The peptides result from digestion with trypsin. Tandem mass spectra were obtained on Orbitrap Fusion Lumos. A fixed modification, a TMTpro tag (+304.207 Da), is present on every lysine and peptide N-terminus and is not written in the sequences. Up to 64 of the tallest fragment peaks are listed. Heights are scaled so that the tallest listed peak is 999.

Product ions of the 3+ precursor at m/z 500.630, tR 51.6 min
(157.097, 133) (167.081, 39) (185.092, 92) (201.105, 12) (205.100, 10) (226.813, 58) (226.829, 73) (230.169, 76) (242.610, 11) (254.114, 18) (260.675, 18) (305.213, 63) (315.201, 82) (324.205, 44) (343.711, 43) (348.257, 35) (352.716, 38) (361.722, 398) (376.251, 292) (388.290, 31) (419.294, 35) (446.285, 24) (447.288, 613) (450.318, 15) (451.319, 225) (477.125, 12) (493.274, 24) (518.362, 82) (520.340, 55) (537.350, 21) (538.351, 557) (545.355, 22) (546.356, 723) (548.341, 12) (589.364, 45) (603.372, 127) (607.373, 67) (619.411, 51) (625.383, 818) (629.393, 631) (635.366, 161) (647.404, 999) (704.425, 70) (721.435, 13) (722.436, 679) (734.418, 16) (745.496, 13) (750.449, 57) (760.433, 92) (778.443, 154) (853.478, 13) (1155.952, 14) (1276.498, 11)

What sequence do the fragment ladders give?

The precursor at m/z 500.630 with charge 3+ has a neutral mass of 1498.868 Da.

y ions: C-terminus first, starting mass water plus a proton (19.018):
y1 451.319: +432.301 = K(+304.21)
y2 538.351: +87.032 = S
y3 625.383: +87.032 = S
y4 722.436: +97.053 = P
y5 853.478: +131.042 = M
Interval from the last y ion to the full peptide (MH+): 646.40 = maybe R + W, after taking off the terminal +304.21; order not shown

Here is the b series, read from the N-terminus and starting from a proton (1.007):
b1 376.251: +375.244 = A with the terminal +304.21
b2 447.288: +71.037 = A
b3 546.356: +99.068 = V
b4 647.404: +101.048 = T
b5 778.443: +131.039 = M

The spectrum is assigned to AAVTMPSSK, calculated mass 1498.867 Da.

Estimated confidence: high, 99%
Explained peaks: 451.319: y1, 538.351: y2, 625.383: y3, 722.436: y4, 361.722: y4++, 853.478: y5, 376.251: b1, 447.288: b2, 546.356: b3, 647.404: b4, 778.443: b5, 520.340: y2-H2O, 260.675: y2-H2O++, 607.373: y3-H2O, 704.425: y4-H2O, 352.716: y4-H2O++, 629.393: b4-H2O, 760.433: b5-H2O, 348.257: a1, 419.294: a2, 518.362: a3, 619.411: a4, 750.449: a5, 157.097: internal-PS-CO, 167.081: internal-PS-H2O, 185.092: internal-PS, 305.213: whole tag